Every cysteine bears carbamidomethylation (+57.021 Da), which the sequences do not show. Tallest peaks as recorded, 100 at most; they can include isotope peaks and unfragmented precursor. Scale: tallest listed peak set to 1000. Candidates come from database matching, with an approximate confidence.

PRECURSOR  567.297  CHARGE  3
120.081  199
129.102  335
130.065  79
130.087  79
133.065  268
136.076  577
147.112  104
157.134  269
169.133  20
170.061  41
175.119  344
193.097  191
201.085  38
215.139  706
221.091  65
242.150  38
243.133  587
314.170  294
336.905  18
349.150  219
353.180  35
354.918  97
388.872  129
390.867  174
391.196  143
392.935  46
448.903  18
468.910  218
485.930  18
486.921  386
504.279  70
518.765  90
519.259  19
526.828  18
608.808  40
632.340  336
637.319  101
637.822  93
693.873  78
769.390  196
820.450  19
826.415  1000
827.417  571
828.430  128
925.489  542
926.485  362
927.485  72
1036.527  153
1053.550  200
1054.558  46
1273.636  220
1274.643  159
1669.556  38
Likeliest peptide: IEAIGYQVGHQLSER
P(correct): 0.99
Next best: n/a
PTMs: none; Calculated mass: 1698.8689 Da; Bond coverage: 12 of 14; Order taken from the database: I1-E2, S13-E14
Marked peaks: 136.076 Imm-Y; 175.119 y1; 193.097 internal GY-CO; 201.085 internal EA; 215.139 a2; 221.091 internal GY; 242.150 internal QL; 243.133 b2; 314.170 b3; 349.150 internal GYQ; 391.196 y3; 504.279 y4; 518.765 y9-NH3++; 608.808 y10++; 632.340 y5; 637.319 y11++; 637.822 y11++ iso1; 693.873 y12++; 769.390 y6; 826.415 y7; 827.417 y7 iso1; 925.489 y8; 926.485 y8 iso1; 927.485 y8 iso2; 1036.527 y9-NH3; 1053.550 y9; 1054.558 y9 iso1; 1273.636 y11; 1274.643 y11 iso1

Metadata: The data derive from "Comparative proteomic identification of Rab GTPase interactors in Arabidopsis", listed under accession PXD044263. The origin of the sample is Arabidopsis thaliana. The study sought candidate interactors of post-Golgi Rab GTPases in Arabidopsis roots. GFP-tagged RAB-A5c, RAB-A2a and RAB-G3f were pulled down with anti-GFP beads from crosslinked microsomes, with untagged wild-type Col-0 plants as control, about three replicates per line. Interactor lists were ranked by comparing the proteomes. Experimental condition: strain: Col-0; material: roots; treatment: naphthyl acetic acid; dose: 5 µM; time: 3 days after treatment (17 days growth); medium: 0.3x Murashige and Skoog, 1% sucrose, liquid; extract: anti-GFP co-immunoprecipitation of crosslinked microsomes. Digestion enzyme: trypsin. The peptides were measured on Q Exactive.